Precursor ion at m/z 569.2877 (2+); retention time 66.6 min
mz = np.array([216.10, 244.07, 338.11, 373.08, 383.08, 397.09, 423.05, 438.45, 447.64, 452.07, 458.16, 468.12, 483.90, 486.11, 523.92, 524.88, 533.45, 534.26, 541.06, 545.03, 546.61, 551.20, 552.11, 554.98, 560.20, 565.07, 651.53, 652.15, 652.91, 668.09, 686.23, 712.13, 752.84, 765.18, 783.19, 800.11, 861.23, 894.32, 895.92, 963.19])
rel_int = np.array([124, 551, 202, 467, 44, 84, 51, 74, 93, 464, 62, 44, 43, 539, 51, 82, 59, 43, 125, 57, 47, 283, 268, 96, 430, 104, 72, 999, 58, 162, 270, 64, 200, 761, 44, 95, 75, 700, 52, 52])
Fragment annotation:
338.11 → y2
452.07 → y3
565.07 → y4
652.15 → y5
765.18 → y6
383.08 → y6++
894.32 → y7
447.64 → y7++
541.06 → y8++
244.07 → b2
373.08 → b3
486.11 → b4
686.23 → b6
800.11 → b7
963.19 → b8
468.12 → b4-H2O
554.98 → b5-H2O
668.09 → b6-H2O
783.19 → b7-NH3
216.10 → a2
458.16 → a4
560.20 → prec-H2O++
Leading candidate: GWELSLNYR (99%)
Modified residues: none
Error: -0.5 ppm
Intensity explained: 79%
Order not shown by the fragments: none

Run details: The peptides come from proteins digested with trypsin. Note that the data were acquired on Orbitrap Fusion Lumos with CID fragmentation. Fragment masses are of low resolution, good to about 0.5 m/z.